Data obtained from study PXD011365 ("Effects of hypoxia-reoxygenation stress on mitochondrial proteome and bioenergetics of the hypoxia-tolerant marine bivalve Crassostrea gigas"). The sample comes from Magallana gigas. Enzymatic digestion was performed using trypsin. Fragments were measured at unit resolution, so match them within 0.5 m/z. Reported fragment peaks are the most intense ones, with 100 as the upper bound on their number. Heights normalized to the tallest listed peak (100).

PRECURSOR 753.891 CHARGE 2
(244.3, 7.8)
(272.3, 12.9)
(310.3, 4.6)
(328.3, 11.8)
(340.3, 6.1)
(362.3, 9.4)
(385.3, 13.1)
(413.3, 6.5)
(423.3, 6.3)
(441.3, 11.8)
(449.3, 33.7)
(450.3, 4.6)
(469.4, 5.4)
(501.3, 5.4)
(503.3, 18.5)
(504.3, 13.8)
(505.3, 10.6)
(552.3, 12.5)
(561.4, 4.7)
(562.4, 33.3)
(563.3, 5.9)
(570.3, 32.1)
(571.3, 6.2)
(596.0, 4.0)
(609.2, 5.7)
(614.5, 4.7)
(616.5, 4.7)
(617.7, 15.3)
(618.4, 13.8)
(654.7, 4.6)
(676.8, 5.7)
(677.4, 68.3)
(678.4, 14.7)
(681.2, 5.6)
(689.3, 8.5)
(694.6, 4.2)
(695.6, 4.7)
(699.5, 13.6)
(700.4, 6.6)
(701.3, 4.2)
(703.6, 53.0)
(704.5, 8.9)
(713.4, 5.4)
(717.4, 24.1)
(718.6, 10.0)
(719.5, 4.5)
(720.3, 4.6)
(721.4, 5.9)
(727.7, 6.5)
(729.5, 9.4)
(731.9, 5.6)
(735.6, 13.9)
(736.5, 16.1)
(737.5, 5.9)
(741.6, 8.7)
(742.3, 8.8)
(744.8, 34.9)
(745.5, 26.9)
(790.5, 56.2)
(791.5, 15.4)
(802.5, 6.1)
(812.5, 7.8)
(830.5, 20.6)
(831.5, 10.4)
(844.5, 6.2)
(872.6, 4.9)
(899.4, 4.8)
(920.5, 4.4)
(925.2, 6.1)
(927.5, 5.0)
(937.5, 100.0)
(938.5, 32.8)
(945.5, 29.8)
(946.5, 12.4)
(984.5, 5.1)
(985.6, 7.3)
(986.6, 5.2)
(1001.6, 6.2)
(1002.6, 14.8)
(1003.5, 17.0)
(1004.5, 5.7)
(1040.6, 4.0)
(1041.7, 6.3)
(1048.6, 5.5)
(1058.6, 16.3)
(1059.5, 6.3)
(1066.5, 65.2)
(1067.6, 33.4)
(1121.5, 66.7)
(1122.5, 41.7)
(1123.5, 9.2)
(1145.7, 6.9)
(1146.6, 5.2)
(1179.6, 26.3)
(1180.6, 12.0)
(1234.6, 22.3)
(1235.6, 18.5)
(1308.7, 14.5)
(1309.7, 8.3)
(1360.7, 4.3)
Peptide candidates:
1. TPELEFIDISNTK (0.99)
Chemical formula: C67H107N15O24
Theoretical neutral mass: 1505.7613 Da
Share of listed intensity explained: 60%
Bonds covered: 11 of 12
Assigned peaks: 310.3 [b3-H2O], 328.3 [b3], 362.3 [y3], 413.3 [a4], 423.3 [b4-H2O], 441.3 [b4], 449.3 [y4], 450.3 [y4 isotope], 469.4 [y8++], 552.3 [b5-H2O], 562.4 [y5], 563.3 [y5 isotope], 570.3 [b5], 571.3 [b5 isotope], 677.4 [y6], 678.4 [y6 isotope], 703.6 [y12++], 717.4 [b6], 744.8 [precursor-H2O++], 790.5 [y7], 791.5 [y7 isotope], 802.5 [a7], 812.5 [b7-H2O], 830.5 [b7], 831.5 [b7 isotope], 920.5 [y8-NH3], 927.5 [b8-H2O], 937.5 [y8], 938.5 [y8 isotope], 945.5 [b8], 946.5 [b8 isotope], 1040.6 [b9-H2O], 1048.6 [y9-H2O], 1058.6 [b9], 1059.5 [b9 isotope], 1066.5 [y9], 1067.6 [y9 isotope], 1145.7 [b10], 1146.6 [b10 isotope], 1179.6 [y10], 1180.6 [y10 isotope], 1308.7 [y11], 1309.7 [y11 isotope], 1360.7 [b12]